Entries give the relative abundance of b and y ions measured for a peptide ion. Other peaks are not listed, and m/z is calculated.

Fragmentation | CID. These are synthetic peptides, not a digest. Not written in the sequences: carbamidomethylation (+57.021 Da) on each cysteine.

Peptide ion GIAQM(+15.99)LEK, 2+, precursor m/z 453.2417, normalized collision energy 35
147.113 8 y1
171.113 23 b2
242.150 8 b3
276.155 8 y2
332.670 1 y5²⁺
368.189 60 y6²⁺
370.208 3 b4
389.239 5 y3
424.731 3 y7²⁺
517.244 3 b5
536.275 12 y4
630.328 8 b6
664.333 23 y5
735.371 100 y6
759.371 26 b7

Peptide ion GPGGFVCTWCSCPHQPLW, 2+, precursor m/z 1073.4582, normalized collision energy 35
318.181 1 y2
415.234 24 y3
416.193 11 b5
515.261 16 b6
543.293 4 y4
675.292 7 b7
680.352 11 y5
736.316 1 y11²⁺
776.340 5 b8
777.404 38 y6
802.316 5 b14²⁺
816.331 4 y12²⁺
914.871 6 b16²⁺
937.435 21 y7
962.419 35 b9
967.910 3 y15²⁺
971.413 100 b17²⁺
996.421 18 y16²⁺
1024.467 40 y8
1122.450 11 b10
1184.498 38 y9
1209.482 5 b11
1369.512 23 b12
1370.577 35 y10
1466.565 2 b13
1471.625 31 y11
1603.624 17 b14
1631.655 50 y12
1730.724 22 y13
1731.682 76 b15
1991.835 1 y16

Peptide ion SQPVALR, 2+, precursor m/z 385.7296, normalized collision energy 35
175.119 1 y1
216.098 45 b2
229.658 1 y4²⁺
278.184 14 y5²⁺
288.203 1 y2
313.151 1 b3
342.214 1 y6²⁺
359.240 1 y3
412.219 1 b4
458.309 1 y4
483.256 1 b5
555.361 100 y5
596.340 1 b6

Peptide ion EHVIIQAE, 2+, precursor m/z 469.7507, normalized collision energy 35
148.060 27 y1
219.098 63 y2
240.134 1 b4²⁺
267.109 2 b2
347.156 32 y3
360.706 4 b6²⁺
366.177 8 b3
396.224 41 b7²⁺
405.229 1 y7²⁺
460.240 52 y4
479.261 19 b4
573.324 4 y5
592.345 45 b5
672.393 1 y6
720.404 100 b6
791.441 66 b7
809.452 1 y7

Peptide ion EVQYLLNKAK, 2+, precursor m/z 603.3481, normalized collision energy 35
218.150 8 y2
229.118 6 b2
287.190 4 y5²⁺
346.245 9 y3
357.177 19 b3
425.263 9 y7²⁺
460.288 42 y4
489.293 56 y8²⁺
494.777 4 b8²⁺
520.240 20 b4
530.295 12 b9²⁺
538.827 45 y9²⁺
573.372 91 y5
633.324 17 b5
686.456 70 y6
746.408 15 b6
849.519 100 y7
860.451 6 b7
977.578 42 y8
988.546 6 b8
1059.583 42 b9
1076.646 3 y9

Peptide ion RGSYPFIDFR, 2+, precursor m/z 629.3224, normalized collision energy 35
214.130 1 b2
301.162 1 b3
322.187 66 y2
349.187 1 y5²⁺
397.713 1 y6²⁺
411.219 1 b7²⁺
437.214 1 y3
464.225 1 b4
468.732 1 b8²⁺
479.245 1 y7²⁺
550.298 1 y4
551.272 1 y9²⁺
561.278 1 b5
697.367 1 y5
708.346 1 b6
794.420 1 y6
821.430 1 b7
936.457 100 b8
957.483 1 y7
1044.515 1 y8
1083.526 1 b9
1101.536 1 y9

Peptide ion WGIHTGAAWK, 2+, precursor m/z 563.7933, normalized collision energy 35
244.108 33 b2
298.153 3 b5²⁺
317.171 1 y6²⁺
333.192 15 y2
357.192 11 b3
362.182 1 b7²⁺
385.701 31 y7²⁺
397.701 1 b8²⁺
404.229 8 y3
442.243 27 y8²⁺
470.754 38 y9²⁺
475.266 5 y4
490.741 7 b9²⁺
494.251 24 b4
532.288 39 y5
595.299 12 b5
633.336 65 y6
652.320 2 b6
723.357 7 b7
770.394 100 y7
794.394 27 b8
883.478 10 y8
940.500 17 y9
980.474 36 b9

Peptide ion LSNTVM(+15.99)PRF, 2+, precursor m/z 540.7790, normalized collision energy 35
166.086 2 y1
201.123 11 b2
283.641 1 y4²⁺
315.166 7 b3
322.187 1 y2
333.176 1 y5²⁺
416.214 22 b4
419.240 100 y3
440.721 37 y7²⁺
458.239 11 b8²⁺
484.237 10 y8²⁺
515.282 30 b5
566.276 99 y4
662.318 27 b6
665.344 55 y5
759.371 1 b7
766.392 25 y6
880.435 33 y7
915.472 2 b8
967.467 6 y8

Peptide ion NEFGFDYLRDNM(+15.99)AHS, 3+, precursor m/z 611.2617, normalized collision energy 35
231.094 1 y4²⁺
243.109 1 y2
244.093 6 b2
288.116 1 y5²⁺
314.146 1 y3
391.161 6 b3
423.680 1 y7²⁺
448.183 1 b4
461.181 1 y4
480.222 2 y8²⁺
561.753 5 y9²⁺
571.767 1 b9²⁺
575.224 1 y5
595.251 1 b5
619.267 4 y10²⁺
629.280 1 b10²⁺
686.302 1 b11²⁺
690.251 1 y6
692.801 6 y11²⁺
710.278 1 b6
721.312 38 y12²⁺
759.820 1 b12²⁺
794.846 100 y13²⁺
795.338 100 b13²⁺
846.352 1 y7
859.367 2 y14²⁺
873.341 1 b7
959.436 1 y8
986.425 1 b8
1122.500 1 y9
1142.526 1 b9
1237.527 1 y10

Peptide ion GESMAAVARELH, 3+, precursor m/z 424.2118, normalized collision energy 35
156.077 3 y1
187.071 17 b2
269.161 2 y2
274.103 4 b3
277.656 1 y4²⁺
313.174 1 y5²⁺
362.709 4 y6²⁺
398.203 8 y3
398.227 8 y7²⁺
405.144 5 b4
433.746 14 y8²⁺
437.216 1 b9²⁺
476.181 1 b5
499.266 21 y9²⁺
501.737 1 b10²⁺
542.782 100 y10²⁺
547.218 1 b6
554.305 1 y4
558.279 2 b11²⁺
625.342 1 y5
646.286 1 b7
724.410 1 y6
795.447 1 y7